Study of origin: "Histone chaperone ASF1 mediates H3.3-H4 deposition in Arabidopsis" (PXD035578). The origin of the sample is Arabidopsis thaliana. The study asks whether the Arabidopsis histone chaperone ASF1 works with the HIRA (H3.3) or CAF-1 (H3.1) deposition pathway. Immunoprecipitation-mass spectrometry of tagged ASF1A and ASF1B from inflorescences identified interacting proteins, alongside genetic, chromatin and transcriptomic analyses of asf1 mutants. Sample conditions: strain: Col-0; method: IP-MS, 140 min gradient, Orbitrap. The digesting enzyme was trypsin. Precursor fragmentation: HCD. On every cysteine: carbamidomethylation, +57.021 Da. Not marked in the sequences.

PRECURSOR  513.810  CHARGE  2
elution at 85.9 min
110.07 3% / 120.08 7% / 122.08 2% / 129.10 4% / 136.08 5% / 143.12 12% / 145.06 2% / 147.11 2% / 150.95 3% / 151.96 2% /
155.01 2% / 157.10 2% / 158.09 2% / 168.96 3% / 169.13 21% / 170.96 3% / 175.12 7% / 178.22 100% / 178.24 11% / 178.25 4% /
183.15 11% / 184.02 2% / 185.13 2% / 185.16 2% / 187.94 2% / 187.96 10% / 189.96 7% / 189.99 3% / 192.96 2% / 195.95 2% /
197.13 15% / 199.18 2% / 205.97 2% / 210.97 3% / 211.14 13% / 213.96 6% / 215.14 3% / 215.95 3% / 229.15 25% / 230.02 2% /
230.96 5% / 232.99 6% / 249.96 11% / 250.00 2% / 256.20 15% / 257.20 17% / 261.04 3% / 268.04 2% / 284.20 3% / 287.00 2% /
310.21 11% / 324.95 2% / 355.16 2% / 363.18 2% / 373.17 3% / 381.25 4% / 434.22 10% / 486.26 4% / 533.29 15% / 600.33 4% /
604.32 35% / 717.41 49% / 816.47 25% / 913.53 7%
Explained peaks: {"y1 +R": 175.12, "y3 +MG": 363.18, "y4 +A": 434.22, "y5 +V": 533.29, "y6 +A": 604.32, "y7 +L": 717.41, "y8 +V": 816.47, "y9 +P": 913.53, "b2 +LP": 211.14, "b3 +V": 310.21, "y1-NH3": 158.09, "a2": 183.15, "internal-VLA": 284.20, "internal-PVLA": 381.25}
Assignment: LPVLAVAMGR
Confidence in the match: 99%
Formula: C46H83N13O11S
Calculated monoisotopic mass: 1025.6056 Da
Matched intensity: 35%
Precursor neutral mass: 1025.605 Da